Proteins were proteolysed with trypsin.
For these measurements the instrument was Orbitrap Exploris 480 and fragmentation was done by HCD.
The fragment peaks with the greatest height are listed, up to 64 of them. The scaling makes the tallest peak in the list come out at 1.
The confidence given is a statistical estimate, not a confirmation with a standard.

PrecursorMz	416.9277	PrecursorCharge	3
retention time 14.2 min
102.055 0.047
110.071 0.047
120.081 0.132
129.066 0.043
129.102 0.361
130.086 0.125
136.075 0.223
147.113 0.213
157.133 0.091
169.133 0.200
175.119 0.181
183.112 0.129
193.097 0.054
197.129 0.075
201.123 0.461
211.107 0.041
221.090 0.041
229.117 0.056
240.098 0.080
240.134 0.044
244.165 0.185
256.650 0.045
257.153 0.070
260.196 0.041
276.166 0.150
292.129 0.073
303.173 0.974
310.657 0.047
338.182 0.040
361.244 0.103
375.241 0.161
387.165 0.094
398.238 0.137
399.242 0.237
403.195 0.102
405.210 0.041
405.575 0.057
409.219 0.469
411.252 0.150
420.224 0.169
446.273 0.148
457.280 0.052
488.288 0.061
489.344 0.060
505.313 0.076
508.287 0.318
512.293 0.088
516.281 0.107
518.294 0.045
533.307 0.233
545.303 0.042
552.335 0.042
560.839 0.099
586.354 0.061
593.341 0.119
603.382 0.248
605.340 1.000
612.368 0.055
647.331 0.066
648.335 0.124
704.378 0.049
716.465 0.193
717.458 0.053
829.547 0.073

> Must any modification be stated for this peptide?
Negative.

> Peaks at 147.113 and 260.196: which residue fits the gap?
The gap amounts to 113.083; the matching residue is leucine or isoleucine (L/I) at residue mass 113.084.

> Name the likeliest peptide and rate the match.
KGAYLLNKTLK
ID confidence: confident, 99%

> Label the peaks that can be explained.
b3-H2O 2+ (120.08), y1-H2O (129.10), y1-NH3 (130.09), imm Y (136.08), y1 (147.11), b3-NH3 (240.13), y2 (260.20), GAY internal (292.13), y3 (361.24), b4-NH3 (403.20), GAYL internal (405.21), parent-NH3 3+ (411.25), b4 (420.22), LNKT internal (457.28), a5 (505.31), b5-NH3 (516.28), b5 (533.31), y10 2+ (560.84), y5-NH3 (586.35), y5 (603.38), y6 (716.47), y7 (829.55)

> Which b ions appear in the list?
b4 and b5.